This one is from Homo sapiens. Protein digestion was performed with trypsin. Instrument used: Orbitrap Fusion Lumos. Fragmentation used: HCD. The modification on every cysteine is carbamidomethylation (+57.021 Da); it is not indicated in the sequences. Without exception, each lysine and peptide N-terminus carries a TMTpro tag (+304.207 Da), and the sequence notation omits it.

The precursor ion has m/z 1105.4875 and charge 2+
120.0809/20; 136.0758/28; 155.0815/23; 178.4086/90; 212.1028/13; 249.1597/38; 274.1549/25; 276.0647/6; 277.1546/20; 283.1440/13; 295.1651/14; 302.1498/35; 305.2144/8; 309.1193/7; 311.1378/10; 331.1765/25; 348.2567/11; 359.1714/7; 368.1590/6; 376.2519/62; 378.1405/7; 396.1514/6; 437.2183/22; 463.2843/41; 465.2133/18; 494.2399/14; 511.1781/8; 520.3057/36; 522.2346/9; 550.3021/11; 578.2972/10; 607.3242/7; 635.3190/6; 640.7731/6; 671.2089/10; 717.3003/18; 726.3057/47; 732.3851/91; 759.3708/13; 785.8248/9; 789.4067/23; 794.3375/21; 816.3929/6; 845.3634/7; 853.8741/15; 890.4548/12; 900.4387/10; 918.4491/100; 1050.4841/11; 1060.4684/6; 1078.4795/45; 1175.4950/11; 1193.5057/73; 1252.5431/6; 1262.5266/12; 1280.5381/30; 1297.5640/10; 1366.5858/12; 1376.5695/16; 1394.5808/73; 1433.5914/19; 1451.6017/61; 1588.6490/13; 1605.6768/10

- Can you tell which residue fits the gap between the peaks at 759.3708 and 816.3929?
  Delta = 57.0221; match: glycine (G) (residue mass 57.0215).

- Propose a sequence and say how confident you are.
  {"ASGPDGECDSNGPGFYLY": 0.99}

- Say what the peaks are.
  b7: 918.4491
b5: 732.3851
b11: 1394.5808
b9: 1193.5057
b1: 376.2519
b12: 1451.6017
b8: 1078.4795
b2: 463.2843
b3: 520.3057
int. PGF: 302.1498
b10: 1280.5381
imm Y: 136.0758
int. GP: 155.0815
b6: 789.4067
imm F: 120.0809
y2-H2O: 277.1546
b12-H2O: 1433.5914
int. PGFY: 465.2133
b11-H2O: 1376.5695
y2: 295.1651
int. FY-CO: 283.1440
int. GPG: 212.1028
y6: 759.3708
b14-NH3: 1588.6490
a7: 890.4548
a11: 1366.5858
b10-H2O: 1262.5266
a1: 348.2567
b9-H2O: 1175.4950
a8: 1050.4841
int. FY: 311.1378
b14: 1605.6768
int. PGFYL: 578.2972
b7-H2O: 900.4387
tag ion: 305.2144
int. GPGF: 359.1714
b8-H2O: 1060.4684
int. CD: 276.0647
a10: 1252.5431
y7: 816.3929
int. GFY: 368.1590

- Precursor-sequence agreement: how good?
  We calculate m/z 1105.4870, so the error is +0.4 ppm.